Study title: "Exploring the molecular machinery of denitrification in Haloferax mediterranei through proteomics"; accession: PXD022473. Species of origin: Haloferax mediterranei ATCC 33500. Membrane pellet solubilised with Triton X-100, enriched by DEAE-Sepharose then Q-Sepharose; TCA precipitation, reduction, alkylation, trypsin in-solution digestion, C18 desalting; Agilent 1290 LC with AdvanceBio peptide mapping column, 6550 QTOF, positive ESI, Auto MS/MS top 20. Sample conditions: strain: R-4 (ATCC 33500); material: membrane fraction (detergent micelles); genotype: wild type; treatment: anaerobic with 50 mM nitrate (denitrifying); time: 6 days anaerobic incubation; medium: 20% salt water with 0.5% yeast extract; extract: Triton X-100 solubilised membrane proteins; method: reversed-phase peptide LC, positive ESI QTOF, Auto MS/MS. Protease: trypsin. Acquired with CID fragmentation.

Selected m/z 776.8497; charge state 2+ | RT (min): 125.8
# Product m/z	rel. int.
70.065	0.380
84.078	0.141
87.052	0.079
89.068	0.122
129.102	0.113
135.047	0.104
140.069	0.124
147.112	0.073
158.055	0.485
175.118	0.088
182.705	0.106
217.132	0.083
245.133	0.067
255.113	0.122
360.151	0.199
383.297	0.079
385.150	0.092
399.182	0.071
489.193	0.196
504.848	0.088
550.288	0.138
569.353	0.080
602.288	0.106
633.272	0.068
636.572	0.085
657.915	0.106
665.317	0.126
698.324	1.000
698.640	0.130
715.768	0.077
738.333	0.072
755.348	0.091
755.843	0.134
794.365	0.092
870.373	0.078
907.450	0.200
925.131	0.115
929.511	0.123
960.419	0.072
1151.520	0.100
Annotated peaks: 175.118 [y1 +R], 550.288 [y4 +LFD], 665.317 [y5 +D], 794.365 [y6 +E], 907.450 [y7 +I], 1151.520 [y9 +DE], 698.324 [y11^2+ +PF], 158.055 [b1 +[+43.0058]-N], 255.113 [b2 +P], 385.150 [b3-NH3], 870.373 [b7-H2O], 360.151 [PFD internal], 489.193 [PFDE internal], 70.065 [imm(P)]
Proposed peptides: {"[+43.0058]-NPFDEIEDLFDR": 0.85}
PTMs: carbamylation on the N-terminus
Precursor error: +0.4 ppm
Share of listed intensity explained: 57%
Cleavages seen: 8 of 11
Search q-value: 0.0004
Protein's organism: Haloferax mediterranei
Precursor neutral mass: 1551.685 Da